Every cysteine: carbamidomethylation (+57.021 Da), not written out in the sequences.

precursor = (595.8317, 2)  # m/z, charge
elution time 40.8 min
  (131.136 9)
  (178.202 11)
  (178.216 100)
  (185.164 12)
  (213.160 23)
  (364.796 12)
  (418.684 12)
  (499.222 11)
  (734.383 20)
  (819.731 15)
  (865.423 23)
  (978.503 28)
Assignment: VLLMGK(gg)SGSGK
Probability correct: 80%
Could also be: VLLMGKSGSGK(gg) (confidence 10%)
The peaks do not settle the modification site.
Observed mass: 1189.649 Da
Peak assignments, assuming the first:
978.50	y9
865.42	y8
213.16	b2
734.38	y7
185.16	a2

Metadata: Species: Homo sapiens. Sample conditions: strain: HEK293T; material: cells; genotype: mysterin wild type overexpression; extract: K-ε-GG ubiquitin remnant peptide enrichment. Proteins were cut into peptides with trypsin. Which instrument and fragmentation? Orbitrap Fusion Lumos and HCD.